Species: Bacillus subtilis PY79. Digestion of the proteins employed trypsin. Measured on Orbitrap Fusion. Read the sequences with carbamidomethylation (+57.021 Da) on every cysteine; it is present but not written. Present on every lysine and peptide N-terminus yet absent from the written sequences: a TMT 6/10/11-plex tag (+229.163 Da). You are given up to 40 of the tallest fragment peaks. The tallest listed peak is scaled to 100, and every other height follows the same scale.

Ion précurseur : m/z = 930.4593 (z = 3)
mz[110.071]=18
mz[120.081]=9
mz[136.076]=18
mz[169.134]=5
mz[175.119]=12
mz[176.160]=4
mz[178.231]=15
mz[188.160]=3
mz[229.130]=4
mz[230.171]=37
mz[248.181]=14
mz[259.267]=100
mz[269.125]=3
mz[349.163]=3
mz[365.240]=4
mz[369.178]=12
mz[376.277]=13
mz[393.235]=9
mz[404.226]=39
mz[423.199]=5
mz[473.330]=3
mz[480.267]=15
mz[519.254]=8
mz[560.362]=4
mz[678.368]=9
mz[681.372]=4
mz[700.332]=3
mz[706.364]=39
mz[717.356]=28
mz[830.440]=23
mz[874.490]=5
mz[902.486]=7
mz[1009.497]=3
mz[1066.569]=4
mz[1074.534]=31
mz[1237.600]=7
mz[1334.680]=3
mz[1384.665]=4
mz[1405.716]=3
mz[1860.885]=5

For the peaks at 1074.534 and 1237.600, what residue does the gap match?
A gap of 163.066 fits tyrosine (Y), residue mass 163.063.

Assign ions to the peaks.
y1 +R 175.119, y4 +GTA 404.226, y5 +N[+0.9840] 519.254, y7 +PT 717.356, y8 +L 830.440, y10 +HV 1066.569, y13 +GPN 1334.680, y14 +A 1405.716, b1 +Y 393.235, b2 +S 480.267, b4 +PE 706.364, b6 +PV 902.486, b8 +GD 1074.534, b9 +Y 1237.600, b10 +F 1384.665, b15 1860.885, y2-NH3 229.130, y7-NH3 700.332, a1 365.240, a4 678.368, a6 874.490, internal-GPN 269.125, internal-PNH 349.163, internal-PVGD 369.178, immonium H 110.071, immonium F 120.081, immonium Y 136.076, whole tag 230.171

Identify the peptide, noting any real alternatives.
1) YSPEPVGDYFAGPNHVLPTN[+0.9840]GTAR - 0.99